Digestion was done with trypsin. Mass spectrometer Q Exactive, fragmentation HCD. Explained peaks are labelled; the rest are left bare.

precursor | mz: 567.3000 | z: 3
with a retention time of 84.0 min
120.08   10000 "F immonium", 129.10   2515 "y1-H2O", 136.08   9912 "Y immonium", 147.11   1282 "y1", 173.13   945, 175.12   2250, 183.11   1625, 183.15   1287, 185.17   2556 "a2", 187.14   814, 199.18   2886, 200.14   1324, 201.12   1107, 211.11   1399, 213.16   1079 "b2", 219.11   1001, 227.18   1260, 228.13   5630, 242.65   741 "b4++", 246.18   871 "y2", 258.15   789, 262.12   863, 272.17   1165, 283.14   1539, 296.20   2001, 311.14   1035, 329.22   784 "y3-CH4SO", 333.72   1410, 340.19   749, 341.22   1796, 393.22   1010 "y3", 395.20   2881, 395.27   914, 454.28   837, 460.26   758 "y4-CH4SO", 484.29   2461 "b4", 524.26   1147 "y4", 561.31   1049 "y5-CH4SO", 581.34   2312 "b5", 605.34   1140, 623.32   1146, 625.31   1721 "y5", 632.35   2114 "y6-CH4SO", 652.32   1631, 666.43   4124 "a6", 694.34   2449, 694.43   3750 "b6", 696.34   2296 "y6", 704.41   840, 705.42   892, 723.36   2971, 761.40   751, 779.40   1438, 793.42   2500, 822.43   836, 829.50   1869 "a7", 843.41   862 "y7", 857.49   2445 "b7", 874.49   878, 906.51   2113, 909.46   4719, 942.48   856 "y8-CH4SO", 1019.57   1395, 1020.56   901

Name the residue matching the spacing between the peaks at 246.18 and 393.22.
Between the peaks lies a gap of 147.04, matching methionine (M) with oxidation, for which the residue mass is 147.04.

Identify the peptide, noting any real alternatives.
IVRDPIYFATMM[Oxidation]VK
Posterior probability: 0.95
Could also be: n/a

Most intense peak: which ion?
m/z: 120.08 | Ion: F immonium | Description: the immonium ion of phenylalanine

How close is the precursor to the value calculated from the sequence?
Taking 567.3019 as the calculated m/z, the error equals -3.3 ppm.

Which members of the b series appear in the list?
b2, b4, b5, b6 and b7.